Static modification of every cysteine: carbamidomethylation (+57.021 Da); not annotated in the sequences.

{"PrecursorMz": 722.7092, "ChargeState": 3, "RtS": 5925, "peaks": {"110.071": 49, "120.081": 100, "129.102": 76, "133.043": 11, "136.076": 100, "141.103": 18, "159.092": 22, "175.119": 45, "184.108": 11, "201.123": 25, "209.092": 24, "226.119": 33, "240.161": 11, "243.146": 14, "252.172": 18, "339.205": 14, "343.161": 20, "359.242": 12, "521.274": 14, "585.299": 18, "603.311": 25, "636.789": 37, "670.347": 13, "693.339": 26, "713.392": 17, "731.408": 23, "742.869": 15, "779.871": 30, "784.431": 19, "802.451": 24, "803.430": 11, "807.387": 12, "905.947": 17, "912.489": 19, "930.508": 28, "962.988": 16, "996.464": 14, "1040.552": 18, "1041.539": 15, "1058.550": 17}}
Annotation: -
Shortlist: unidentified

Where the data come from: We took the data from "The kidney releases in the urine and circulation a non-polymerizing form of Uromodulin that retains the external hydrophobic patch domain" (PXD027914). Taxon: Homo sapiens. The sample: material: urine; method: Orbitrap Exploris 480, FAIMS 3 compensation voltages, 180 min gradient. The proteins had been digested by trypsin. Fragmentation by HCD.